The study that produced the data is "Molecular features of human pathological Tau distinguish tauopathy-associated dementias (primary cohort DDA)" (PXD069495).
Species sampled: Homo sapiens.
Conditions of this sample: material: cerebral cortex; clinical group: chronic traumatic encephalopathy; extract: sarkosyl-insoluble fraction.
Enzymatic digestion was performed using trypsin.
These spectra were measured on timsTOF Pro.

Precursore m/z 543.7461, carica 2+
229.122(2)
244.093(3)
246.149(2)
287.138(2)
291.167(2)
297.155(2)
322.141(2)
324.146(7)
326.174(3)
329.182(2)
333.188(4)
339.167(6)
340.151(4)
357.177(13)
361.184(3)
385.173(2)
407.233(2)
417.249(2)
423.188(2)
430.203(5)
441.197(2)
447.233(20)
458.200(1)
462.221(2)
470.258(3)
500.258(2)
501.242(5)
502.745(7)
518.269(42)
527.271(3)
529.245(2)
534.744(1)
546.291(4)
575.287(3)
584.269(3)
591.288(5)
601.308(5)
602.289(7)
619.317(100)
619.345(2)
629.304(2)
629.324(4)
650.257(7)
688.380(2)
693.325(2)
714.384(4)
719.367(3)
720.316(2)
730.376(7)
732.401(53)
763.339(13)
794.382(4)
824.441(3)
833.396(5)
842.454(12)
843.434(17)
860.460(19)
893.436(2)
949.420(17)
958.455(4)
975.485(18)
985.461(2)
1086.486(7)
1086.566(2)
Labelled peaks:
361.184 y3
650.257 y5
763.339 y6
949.420 y7
324.146 b2
287.138 y2-NH3
458.200 y4-H2O
534.744 p-H2O 2+
1086.486 p
Call: HWLC[Propionamide]DGER (high, 90%)
Molecular formula: C46H67N15O14S
Calculated monoisotopic mass: 1085.4713 Da
Precursor mass error: +5.9 ppm
Explained intensity: 12%
Bond coverage: 4 of 7
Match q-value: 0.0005
Precursor neutral mass: 1085.478 Da